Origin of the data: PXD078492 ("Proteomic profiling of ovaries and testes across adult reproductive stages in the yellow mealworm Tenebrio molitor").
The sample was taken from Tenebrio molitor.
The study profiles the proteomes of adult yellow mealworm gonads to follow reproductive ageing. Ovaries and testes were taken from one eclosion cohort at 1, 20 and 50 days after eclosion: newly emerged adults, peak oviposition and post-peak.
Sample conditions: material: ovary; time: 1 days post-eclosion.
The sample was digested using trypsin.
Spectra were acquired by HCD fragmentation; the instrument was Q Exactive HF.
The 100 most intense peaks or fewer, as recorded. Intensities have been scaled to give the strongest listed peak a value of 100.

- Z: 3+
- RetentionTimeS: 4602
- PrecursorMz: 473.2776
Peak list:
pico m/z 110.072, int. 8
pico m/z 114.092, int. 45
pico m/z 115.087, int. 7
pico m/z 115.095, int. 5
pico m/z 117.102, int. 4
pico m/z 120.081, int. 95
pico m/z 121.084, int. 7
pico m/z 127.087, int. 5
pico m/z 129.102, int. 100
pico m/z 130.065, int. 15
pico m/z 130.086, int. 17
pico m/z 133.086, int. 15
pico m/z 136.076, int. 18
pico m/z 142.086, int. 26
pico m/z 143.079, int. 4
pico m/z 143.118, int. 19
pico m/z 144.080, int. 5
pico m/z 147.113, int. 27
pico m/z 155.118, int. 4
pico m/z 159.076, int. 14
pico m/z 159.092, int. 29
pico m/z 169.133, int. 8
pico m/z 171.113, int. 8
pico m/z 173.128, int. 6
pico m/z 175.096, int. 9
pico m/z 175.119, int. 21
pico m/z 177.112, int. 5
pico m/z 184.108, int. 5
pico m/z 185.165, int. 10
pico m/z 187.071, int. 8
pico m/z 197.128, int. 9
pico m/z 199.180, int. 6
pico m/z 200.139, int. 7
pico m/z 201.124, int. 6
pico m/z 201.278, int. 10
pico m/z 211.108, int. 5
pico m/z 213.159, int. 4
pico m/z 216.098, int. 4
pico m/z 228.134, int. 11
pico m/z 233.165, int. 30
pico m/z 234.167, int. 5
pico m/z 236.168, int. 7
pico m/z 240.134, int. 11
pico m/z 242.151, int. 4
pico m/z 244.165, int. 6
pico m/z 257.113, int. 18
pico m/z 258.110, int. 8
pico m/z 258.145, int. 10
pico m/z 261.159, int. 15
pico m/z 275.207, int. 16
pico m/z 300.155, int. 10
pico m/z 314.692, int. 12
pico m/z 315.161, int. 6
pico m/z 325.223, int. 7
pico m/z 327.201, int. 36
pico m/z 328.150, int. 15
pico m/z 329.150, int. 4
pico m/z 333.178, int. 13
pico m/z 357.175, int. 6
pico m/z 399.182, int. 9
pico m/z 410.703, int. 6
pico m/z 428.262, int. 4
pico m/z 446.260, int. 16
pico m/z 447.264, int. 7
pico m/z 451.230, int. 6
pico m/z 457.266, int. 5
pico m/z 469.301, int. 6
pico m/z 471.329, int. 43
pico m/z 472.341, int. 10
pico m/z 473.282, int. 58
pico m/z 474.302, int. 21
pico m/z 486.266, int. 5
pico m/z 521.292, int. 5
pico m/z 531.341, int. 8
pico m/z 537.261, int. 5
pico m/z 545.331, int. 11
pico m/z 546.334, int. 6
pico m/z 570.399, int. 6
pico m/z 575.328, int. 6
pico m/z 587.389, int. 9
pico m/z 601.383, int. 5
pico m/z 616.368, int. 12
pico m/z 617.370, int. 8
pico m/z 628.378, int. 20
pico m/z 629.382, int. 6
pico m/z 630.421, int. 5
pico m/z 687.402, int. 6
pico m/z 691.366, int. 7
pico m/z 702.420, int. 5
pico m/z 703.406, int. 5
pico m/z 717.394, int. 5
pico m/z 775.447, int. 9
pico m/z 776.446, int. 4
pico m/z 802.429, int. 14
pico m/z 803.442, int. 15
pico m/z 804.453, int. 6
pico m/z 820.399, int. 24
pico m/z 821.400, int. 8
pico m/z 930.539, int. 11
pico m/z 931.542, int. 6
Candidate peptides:
* FLVQSSWVPVKK [99%]
Mods: none
Theoretical neutral mass: 1416.8129 Da
Mass error: -1.4 ppm
Explained intensity: 33%
Bond coverage: 6 of 11
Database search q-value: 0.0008
Protein match: Globin domain-containing protein (GEV33_008708, A0A8J6HG80)
Protein's organism: Tenebrio molitor
Neutral mass: 1416.811 Da
Fragment matches: y1-H2O+ at 129.102, immonium F at 120.081, y4+ at 471.329, a2+ at 233.165, immonium W at 159.092, y1+ at 147.113, y1-NH3+ at 130.086, y2+ at 275.207, b2+ at 261.159, y8+ at 930.539, PVK internal at 325.223, immonium F M+1 at 121.084, y4++ at 236.168, y5+ at 570.399, y8+ M+1 at 931.542, y9-NH3++ at 521.292, a2+ M+1 at 234.167